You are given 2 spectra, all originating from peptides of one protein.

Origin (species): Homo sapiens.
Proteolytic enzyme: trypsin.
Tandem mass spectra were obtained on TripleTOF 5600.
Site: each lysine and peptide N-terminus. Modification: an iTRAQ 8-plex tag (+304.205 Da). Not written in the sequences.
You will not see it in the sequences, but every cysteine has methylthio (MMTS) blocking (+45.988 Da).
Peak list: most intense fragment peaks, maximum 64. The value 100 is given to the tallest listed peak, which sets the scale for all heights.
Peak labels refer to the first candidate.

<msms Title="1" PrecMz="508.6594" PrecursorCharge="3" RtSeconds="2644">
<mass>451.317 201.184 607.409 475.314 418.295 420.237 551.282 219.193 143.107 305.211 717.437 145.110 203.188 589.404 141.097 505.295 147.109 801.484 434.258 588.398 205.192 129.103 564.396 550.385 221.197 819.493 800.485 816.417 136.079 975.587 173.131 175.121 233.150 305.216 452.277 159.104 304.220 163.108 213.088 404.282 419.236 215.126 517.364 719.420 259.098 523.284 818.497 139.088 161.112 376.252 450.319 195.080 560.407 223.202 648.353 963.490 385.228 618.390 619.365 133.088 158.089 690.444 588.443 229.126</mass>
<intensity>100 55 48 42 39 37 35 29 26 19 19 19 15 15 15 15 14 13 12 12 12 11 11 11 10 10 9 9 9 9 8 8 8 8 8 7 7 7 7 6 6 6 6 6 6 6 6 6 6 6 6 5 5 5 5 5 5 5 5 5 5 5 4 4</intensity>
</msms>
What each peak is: 451.317: y1 | 607.409: y3 | 475.314: b2 | 418.295: b1 | 305.211: intact tag | 717.437: b4 | 588.398: b3 | 550.385: y2 | 800.485: b5-18 | 818.497: b5 | 560.407: a3
Best hit: IGLETVGVK
Estimated confidence: firm

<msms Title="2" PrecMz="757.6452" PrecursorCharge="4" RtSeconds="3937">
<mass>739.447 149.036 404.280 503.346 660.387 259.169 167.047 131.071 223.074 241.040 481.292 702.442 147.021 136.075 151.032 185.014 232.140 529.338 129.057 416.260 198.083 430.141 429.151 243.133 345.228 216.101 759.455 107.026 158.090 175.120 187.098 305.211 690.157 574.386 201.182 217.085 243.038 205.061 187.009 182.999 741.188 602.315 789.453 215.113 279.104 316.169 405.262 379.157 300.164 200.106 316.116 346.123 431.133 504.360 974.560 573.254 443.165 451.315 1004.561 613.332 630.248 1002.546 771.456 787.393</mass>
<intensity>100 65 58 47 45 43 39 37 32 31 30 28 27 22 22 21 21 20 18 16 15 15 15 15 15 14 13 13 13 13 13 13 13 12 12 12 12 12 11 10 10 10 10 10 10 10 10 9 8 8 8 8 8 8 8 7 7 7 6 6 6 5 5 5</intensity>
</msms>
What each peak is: 404.280: b1 | 503.346: b2 | 660.387: y6 | 702.442: b4 | 136.075: Imm-Y | 232.140: y2 | 529.338: y5 | 416.260: y4 | 345.228: y3 | 759.455: y7 | 158.090: y1-17 | 175.120: y1 | 305.211: intact tag | 574.386: b3 | 215.113: y2-17 | 316.169: internal MLA | 316.116: internal EGE | 346.123: internal SEE | 974.560: y9 | 1004.561: b7 | 771.456: b5-18
Best hit: VVAQSTNSEEIIEGEYNTVMLAIGR
Estimated confidence: firm

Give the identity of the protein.
Thioredoxin reductase 1, cytoplasmic (TXNRD1, Q16881).

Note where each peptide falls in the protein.
VVAQSTNSEEIIEGEYNTVMLAIGR (419-443), IGLETVGVK (450-458).

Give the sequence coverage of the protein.
5% of the sequence (34 out of 649 residues).